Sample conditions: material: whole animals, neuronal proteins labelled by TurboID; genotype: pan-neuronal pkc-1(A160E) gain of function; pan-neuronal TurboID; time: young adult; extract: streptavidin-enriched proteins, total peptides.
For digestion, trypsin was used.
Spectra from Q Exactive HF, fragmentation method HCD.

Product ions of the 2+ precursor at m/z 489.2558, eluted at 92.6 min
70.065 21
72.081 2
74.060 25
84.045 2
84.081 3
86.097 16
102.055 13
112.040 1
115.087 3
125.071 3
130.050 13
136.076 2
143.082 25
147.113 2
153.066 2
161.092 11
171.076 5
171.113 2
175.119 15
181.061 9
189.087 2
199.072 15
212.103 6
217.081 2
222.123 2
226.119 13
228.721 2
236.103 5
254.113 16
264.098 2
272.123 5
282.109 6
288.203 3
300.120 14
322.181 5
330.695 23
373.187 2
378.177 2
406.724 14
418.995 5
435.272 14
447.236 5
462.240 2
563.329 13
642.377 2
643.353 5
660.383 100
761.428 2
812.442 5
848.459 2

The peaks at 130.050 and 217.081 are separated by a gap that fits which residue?
The peaks are 87.031 apart, matching serine (S) with residue mass 87.032.

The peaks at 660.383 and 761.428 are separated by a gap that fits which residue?
The difference is 101.045, which corresponds to threonine (T), residue mass 101.048.

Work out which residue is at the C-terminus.
R = arginine.

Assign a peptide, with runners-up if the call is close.
[Acetyl]-SSTPQFLR (0.99)

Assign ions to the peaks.
m/z 175.119: y1
m/z 288.203: y2
m/z 435.272: y3
m/z 563.329: y4
m/z 660.383: y5
m/z 330.695: y5^2+
m/z 761.428: y6
m/z 848.459: y7
m/z 130.050: b1
m/z 217.081: b2
m/z 643.353: y5-NH3
m/z 322.181: y5-NH3^2+
m/z 199.072: b2-H2O
m/z 300.120: b3-H2O
m/z 102.055: a1
m/z 189.087: a2
m/z 226.119: int. PQ
m/z 373.187: int. PQF
m/z 70.065: imm P
m/z 74.060: imm T
m/z 84.045: imm Q-NH3
m/z 86.097: imm L/I

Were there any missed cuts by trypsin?
There are none.

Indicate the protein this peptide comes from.
Galectin (lec-1, O45904), residues 2 to 9.

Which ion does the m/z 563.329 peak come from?
At m/z 563.329: y4, corresponding to the last 4 residues (QFLR), charge 1+.

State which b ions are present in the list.
b1 and b2.